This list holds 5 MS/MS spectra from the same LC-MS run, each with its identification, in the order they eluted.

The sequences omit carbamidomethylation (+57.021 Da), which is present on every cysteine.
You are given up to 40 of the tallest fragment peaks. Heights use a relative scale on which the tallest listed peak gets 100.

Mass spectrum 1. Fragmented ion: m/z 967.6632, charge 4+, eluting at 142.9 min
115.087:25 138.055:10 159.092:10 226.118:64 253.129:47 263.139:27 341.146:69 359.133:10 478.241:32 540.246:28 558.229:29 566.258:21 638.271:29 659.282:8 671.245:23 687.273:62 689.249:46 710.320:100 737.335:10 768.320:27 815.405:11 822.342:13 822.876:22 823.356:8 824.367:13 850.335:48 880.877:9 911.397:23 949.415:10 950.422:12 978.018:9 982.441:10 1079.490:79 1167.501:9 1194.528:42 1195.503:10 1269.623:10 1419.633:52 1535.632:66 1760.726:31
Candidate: DDIGCGAPGCAACGGAHEGPALEPQPQDPASSVCPQPH (prob. 90%)
What each peak is: 226.118 PQ internal, 253.129 y2, 341.146 PQD internal, 478.241 y4, 540.246 y10 2+, 566.258 PQPQD internal, 638.271 y5, 671.245 b7-H2O, 689.249 b7, 710.320 y13 2+, 737.335 y6, 822.876 y15 2+, 824.367 y7, 911.397 y8, 982.441 y9, 1079.490 y10, 1194.528 y11, 1419.633 y13

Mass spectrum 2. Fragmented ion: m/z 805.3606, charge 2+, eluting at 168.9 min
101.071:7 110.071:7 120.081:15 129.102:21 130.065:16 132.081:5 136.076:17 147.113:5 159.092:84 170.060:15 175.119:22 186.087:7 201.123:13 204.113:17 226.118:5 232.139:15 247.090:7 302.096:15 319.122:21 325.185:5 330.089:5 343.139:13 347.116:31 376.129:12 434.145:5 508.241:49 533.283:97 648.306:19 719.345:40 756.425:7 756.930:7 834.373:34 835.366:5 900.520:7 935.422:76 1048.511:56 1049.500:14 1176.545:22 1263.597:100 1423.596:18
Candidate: WCSQLTDADGPFGR (prob. 99%)
What each peak is: 101.071 imm Q, 120.081 imm F, 159.092 imm W, 175.119 y1, 232.139 y2, 302.096 DAD internal, 319.122 a2, 347.116 b2, 376.129 CSQ internal, 434.145 b3, 533.283 y5, 648.306 y6, 719.345 y7, 834.373 y8, 935.422 y9, 1048.511 y10, 1176.545 y11, 1263.597 y12

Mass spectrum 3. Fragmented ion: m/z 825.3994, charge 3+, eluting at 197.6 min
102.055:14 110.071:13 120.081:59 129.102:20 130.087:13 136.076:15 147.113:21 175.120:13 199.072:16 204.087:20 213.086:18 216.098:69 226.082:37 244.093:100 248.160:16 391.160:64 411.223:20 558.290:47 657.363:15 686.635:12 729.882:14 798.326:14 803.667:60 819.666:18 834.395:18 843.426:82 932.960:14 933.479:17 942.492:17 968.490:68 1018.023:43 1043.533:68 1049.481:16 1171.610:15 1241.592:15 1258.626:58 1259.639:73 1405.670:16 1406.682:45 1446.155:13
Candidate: (+42.01)-DPWTVGKNEFSQTVGEVFYTK (prob. 90%); DPWTVGK(+42.01)NEFSQTVGEVFYTK (prob. 5%)
What each peak is, assuming the first: 102.055 imm E, 120.081 imm F, 129.102 y1-H2O, 130.087 y1-NH3, 136.076 imm Y, 147.113 y1, 248.160 y2, 391.160 NEF internal, 411.223 y3, 558.290 y4, 657.363 y5, 843.426 y7, 942.492 y8, 1043.533 y9, 1171.610 y10, 1241.592 y11-NH3, 1258.626 y11, 1259.639 y11 isotope

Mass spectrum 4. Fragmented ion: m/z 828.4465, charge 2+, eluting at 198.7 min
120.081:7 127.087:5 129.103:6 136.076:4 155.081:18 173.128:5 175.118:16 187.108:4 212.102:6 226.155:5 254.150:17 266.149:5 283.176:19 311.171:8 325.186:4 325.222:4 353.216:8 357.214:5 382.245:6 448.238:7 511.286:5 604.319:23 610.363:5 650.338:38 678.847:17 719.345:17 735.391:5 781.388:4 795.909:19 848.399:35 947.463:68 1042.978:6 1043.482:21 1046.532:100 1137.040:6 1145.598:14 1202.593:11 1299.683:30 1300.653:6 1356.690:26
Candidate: VSLGPGVVVEDGVCIR (prob. 99%)
What each peak is: 127.087 GP-CO internal, 155.081 GP internal, 175.118 y1, 187.108 b2, 212.102 GPG internal, 254.150 PGV internal, 311.171 GPGV internal, 325.186 LGPG internal, 353.216 PGVV internal, 357.214 b4, 448.238 y3, 511.286 b6, 604.319 y5, 610.363 b7, 650.338 y12 2+, 678.847 y13 2+, 719.345 y6, 735.391 y14 2+, 848.399 y7, 947.463 y8, 1046.532 y9, 1145.598 y10, 1299.683 y12, 1356.690 y13

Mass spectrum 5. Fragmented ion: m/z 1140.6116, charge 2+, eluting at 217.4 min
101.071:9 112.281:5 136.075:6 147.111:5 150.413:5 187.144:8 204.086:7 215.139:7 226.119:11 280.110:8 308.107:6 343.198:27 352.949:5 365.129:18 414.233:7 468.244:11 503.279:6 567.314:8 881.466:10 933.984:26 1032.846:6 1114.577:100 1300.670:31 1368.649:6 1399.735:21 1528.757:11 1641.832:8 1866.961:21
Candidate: TIQAPQLEVSVPSANIEGLEGK (prob. 90%)
What each peak is: 101.071 imm Q, 147.111 y1, 187.144 a2, 215.139 b2, 226.119 PQ internal, 343.198 b3, 414.233 b4, 468.244 PQLE internal, 503.279 y5, 567.314 PQLEV internal, 881.466 b8, 933.984 y18 2+, 1114.577 y11, 1300.670 y13, 1399.735 y14, 1528.757 y15, 1641.832 y16, 1866.961 y18

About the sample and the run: The sample material stems from Homo sapiens. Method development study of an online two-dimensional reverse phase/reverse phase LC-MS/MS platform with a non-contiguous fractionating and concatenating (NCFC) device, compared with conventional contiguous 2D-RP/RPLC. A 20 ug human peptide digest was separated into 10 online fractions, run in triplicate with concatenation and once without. Experimental condition: fraction: 07. Fragment ions were generated by HCD.